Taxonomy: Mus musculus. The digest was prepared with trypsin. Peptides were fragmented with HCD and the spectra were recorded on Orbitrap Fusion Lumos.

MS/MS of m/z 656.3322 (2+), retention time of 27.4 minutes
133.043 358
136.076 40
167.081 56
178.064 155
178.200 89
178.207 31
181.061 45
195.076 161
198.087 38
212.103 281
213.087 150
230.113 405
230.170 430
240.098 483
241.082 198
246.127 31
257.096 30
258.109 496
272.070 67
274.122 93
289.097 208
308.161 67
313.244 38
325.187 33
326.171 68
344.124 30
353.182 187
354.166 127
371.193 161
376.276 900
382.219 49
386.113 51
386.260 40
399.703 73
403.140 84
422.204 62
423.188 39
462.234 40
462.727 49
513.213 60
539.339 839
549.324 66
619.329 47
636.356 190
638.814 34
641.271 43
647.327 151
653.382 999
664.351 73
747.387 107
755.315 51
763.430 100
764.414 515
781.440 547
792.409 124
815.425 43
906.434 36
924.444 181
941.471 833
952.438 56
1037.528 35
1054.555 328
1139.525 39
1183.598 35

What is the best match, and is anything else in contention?
QEIC[Carbamidomethyl]QNYK[TMT6plex] (confident, 99%)

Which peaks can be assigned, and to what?
y3 653.382 | y1 376.276 | y2 539.339 | y5 941.471 | y4 781.440 | y4-NH3 764.414 | b2 258.109 | b2-H2O 240.098 | cleaved tag 230.170 | a2 230.113 | C(cam) immonium 133.043 | y6 1054.555 | internal-C[Carbamidomethyl]Q 289.097 | b2-NH3 241.082 | y3-NH3 636.356 | b3-H2O 353.182 | y5-NH3 924.444 | b3 371.193 | precursor-H2O++ 647.327 | b3-NH3 354.166 | y4-H2O 763.430 | internal-IC[Carbamidomethyl] 274.122 | internal-C[Carbamidomethyl]QN 403.140 | b4-H2O 513.213 | b6-H2O 755.315 | y5-NH3++ 462.727 | b5-H2O 641.271 | Y immonium 136.076 | y6-NH3 1037.528 | y7 1183.598 | internal-IC[Carbamidomethyl]-CO 246.127